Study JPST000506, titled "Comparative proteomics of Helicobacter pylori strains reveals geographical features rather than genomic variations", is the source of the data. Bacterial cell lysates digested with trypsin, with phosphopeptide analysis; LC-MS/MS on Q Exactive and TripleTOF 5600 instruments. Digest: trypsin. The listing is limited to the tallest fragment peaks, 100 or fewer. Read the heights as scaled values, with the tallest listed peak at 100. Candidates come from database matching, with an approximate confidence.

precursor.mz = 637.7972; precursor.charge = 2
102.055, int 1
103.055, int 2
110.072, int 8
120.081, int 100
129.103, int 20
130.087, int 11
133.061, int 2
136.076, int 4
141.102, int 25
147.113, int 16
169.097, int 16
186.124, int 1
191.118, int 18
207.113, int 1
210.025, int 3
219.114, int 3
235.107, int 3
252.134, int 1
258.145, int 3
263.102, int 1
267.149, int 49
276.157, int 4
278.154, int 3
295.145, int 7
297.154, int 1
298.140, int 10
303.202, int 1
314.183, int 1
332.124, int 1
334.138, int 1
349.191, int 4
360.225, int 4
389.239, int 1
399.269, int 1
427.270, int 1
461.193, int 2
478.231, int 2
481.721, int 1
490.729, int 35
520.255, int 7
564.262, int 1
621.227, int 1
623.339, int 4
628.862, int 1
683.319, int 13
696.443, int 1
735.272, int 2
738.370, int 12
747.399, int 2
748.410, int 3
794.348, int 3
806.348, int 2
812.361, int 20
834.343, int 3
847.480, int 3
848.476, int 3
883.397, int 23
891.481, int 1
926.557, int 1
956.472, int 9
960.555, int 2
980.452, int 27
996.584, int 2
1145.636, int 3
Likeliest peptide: FFPAEYC[Carbamidomethyl]GGVK
Assignment confidence: almost certain, 99%
Molecular formula: C60H83N13O16S
Calculated monoisotopic mass: 1273.5801 Da
Error: -0.2 ppm
Explained intensity: 76%
Backbone bonds with an ion: 9 of 10
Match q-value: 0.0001
Stretches of unproven order: G9-V10
Assignments: 147.11 [y1], 303.20 [y3], 360.23 [y4], 520.26 [y5], 683.32 [y6], 812.36 [y7], 883.40 [y8], 980.45 [y9], 490.73 [y9^2], 564.26 [y10^2], 295.15 [b2], 129.10 [y1-H2O], 130.09 [y1-NH3], 794.35 [y7-H2O], 481.72 [y9-H2O^2], 267.15 [a2], 141.10 [int. PA-CO], 169.10 [int. PA], 298.14 [int. PAE], 102.06 [E immonium], 120.08 [F immonium], 136.08 [Y immonium]
Looks chimeric with: KGQIVGIVEAMK (2+, m/z 636.87): 186.12 [b2], 278.15 [y2], 314.18 [b3], 349.19 [y3], 427.27 [b4], 478.23 [y4], 696.44 [b7]